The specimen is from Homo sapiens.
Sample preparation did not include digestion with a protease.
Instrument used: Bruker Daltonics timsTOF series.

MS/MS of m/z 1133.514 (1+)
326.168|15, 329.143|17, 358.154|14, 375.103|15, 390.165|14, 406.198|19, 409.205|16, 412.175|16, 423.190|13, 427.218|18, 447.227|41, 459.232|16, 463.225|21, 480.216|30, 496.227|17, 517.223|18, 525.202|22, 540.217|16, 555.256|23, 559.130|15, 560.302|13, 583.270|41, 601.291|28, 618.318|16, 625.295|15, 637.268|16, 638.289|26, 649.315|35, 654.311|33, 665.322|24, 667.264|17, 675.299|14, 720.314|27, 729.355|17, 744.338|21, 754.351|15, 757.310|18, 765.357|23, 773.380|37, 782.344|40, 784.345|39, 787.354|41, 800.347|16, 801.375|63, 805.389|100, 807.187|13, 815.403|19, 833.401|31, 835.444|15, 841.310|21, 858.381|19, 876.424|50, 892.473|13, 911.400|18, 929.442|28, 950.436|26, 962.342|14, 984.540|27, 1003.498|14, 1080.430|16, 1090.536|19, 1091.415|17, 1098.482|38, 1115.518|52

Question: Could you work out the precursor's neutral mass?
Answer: 1132.507 Da = 1 × (m/z − 1.00728).

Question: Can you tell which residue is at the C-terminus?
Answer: Tryptophan, written W.

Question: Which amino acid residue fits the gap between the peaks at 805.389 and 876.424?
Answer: Peak-to-peak difference 71.035; matches alanine (A), residue mass 71.037.

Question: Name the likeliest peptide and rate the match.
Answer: QEAPDLFQW
Match confidence: firm, 98%

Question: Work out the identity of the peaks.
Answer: 326.168 -> internal PDL; 329.143 -> b3; 480.216 -> y3; 601.291 -> internal PDLFQ; 637.268 -> b6-NH3; 654.311 -> b6; 773.380 -> a7; 784.345 -> b7-NH3; 801.375 -> b7; 805.389 -> y6; 876.424 -> y7; 929.442 -> b8; 1115.518 -> precursor-H2O

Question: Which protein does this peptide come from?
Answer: Protein disulfide isomerase CRELD1 (CRELD1, Q96HD1), residues 125 to 133.